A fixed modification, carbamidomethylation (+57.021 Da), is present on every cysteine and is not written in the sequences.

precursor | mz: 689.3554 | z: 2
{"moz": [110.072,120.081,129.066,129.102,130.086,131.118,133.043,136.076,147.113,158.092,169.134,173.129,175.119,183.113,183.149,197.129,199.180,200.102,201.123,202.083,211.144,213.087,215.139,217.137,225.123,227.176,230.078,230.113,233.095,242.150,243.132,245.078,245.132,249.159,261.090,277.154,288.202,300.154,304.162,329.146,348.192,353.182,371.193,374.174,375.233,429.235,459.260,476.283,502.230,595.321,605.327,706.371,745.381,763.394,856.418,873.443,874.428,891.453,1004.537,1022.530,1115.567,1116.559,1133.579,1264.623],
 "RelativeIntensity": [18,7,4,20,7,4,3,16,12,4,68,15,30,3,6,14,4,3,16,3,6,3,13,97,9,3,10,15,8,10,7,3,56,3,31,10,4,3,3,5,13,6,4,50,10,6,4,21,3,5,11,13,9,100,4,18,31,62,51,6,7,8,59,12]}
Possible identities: {"IMELQGTETSLR": 0.99}
Modified residues: none
Matched intensity: 73%
Bond coverage: 11 of 11
Protein match: Gamma-taxilin (LOC118278092, A0A9R0ERB6)
Species: Spodoptera frugiperda
Precursor neutral mass: 1376.696 Da
Order not fixed by the main ion series: none
Ion assignments: 175.119 y1, 288.202 y2, 375.233 y3, 476.283 y4, 605.327 y5, 706.371 y6, 763.394 y7, 891.453 y8, 1004.537 y9, 1133.579 y10, 1264.623 y11, 245.132 b2, 374.174 b3, 158.092 y1-NH3, 459.260 y4-NH3, 745.381 y7-H2O, 873.443 y8-H2O, 874.428 y8-NH3, 1115.567 y10-H2O, 1116.559 y10-NH3, 217.137 a2, 173.129 int(SL-CO), 183.113 int(SL-H2O), 201.123 int(SL), 215.139 int(EL-CO), 225.123 int(EL-H2O), 233.095 int(ME-CO), 242.150 int(LQ), 243.132 int(EL), 261.090 int(ME), 353.182 int(ELQ-H2O), 371.193 int(ELQ), 502.230 int(MELQ)

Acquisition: The study covers Spodoptera frugiperda and Trichoplusia ni. Experimental condition: strain: Sf21; material: cells; extract: tryptic peptides, high pH reversed-phase prefractionated; method: MaxQuant Andromeda peak list, HCD FTMS. The protein sample was treated with trypsin for digestion. Processing: isotope clusters collapsed and converted to charge 1; other peaks left as measured.